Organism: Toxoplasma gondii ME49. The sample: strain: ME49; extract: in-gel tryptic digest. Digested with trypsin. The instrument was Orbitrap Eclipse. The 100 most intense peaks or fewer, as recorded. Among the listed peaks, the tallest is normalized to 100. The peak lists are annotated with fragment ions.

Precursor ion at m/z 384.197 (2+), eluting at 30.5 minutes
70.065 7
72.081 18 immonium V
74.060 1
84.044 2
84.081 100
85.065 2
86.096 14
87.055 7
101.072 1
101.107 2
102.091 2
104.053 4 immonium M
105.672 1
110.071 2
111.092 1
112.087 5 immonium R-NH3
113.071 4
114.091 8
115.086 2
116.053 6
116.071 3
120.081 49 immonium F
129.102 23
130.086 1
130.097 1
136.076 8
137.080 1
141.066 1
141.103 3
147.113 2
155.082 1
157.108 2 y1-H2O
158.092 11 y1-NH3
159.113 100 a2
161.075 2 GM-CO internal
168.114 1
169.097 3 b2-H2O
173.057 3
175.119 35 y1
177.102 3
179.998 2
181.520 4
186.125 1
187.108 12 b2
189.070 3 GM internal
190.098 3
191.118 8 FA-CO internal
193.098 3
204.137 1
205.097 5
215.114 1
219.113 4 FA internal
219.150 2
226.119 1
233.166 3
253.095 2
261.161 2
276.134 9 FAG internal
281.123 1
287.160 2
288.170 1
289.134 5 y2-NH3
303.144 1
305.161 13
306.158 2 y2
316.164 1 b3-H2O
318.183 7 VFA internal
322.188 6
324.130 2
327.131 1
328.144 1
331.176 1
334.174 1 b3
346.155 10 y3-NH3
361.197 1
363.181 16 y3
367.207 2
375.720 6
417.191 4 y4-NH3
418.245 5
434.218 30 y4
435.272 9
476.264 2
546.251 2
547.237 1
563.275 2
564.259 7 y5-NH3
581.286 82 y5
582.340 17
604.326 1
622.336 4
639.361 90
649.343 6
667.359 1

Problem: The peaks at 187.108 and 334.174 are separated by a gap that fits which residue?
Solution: The spacing comes out at 147.066. That corresponds to phenylalanine (F), residue mass 147.068.

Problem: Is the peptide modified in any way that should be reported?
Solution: The answer is no.

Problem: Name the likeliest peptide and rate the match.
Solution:
1. SVFAGMR - 98%

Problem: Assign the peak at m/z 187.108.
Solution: m/z 187.108: b2, the first 2 residues (SV), charge 1+.

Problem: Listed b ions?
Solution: b2 and b3.

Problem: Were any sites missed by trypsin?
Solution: The peptide contains none.

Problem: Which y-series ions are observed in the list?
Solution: y1, y2, y3, y4 and y5.